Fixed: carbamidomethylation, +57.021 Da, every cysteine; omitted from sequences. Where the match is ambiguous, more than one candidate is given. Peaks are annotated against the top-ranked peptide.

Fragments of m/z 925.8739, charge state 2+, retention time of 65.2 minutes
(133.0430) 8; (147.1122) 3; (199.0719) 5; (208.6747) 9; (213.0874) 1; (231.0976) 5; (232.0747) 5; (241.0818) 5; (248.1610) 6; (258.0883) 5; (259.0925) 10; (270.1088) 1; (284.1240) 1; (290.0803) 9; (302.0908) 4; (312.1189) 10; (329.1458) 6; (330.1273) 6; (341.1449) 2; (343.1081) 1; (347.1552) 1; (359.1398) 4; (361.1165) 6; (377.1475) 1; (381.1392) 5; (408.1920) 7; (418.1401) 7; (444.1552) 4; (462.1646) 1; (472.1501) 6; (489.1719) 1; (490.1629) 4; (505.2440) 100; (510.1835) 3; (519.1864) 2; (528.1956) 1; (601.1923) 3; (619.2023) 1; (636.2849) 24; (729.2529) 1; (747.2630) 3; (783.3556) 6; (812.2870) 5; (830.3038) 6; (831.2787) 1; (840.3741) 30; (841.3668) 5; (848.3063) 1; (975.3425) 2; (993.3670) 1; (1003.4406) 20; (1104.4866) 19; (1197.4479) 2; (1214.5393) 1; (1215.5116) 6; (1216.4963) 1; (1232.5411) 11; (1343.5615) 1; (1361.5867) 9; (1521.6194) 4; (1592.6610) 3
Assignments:
y1: 147.11
y2: 248.16
y3: 408.19
y4: 505.24
y5: 636.28
y6: 783.36
y7: 840.37
y8: 1003.44
y9: 1104.49
y10: 1232.54
y11: 1361.59
y12: 1521.62
y13: 1592.66
b2: 259.09
b3: 330.13
b4: 490.16
b5: 619.20
b6: 747.26
b7: 848.31
y10-H2O: 1214.54
y10-NH3: 1215.51
b2-H2O: 241.08
b3-H2O: 312.12
b4-H2O: 472.15
b5-H2O: 601.19
b6-H2O: 729.25
b7-H2O: 830.30
b7-NH3: 831.28
b8-H2O: 993.37
b10-H2O: 1197.45
a2: 231.10
a4: 462.16
int AC: 232.07
int CE: 290.08
int EAC-H2O: 343.11
int PCT: 359.14
int EAC: 361.12
int CEQ: 418.14
int CEQT: 519.19
immonium C(cam): 133.04
Candidates:
- EEACEQTYGFMPCTK [0.99]
Elemental formula: C77H115N19O28S3 | Calculated monoisotopic mass: 1849.7321 Da | Backbone bonds with an ion: 13 of 14 | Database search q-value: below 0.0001 | Order not shown by the fragments: none

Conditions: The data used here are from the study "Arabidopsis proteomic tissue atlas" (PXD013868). The material is from Arabidopsis thaliana. Conditions of this sample: strain: Columbia-0; genotype: wild type. Protein cleavage by trypsin. The fragmentation method was HCD, and the measurements were made on Q Exactive HF.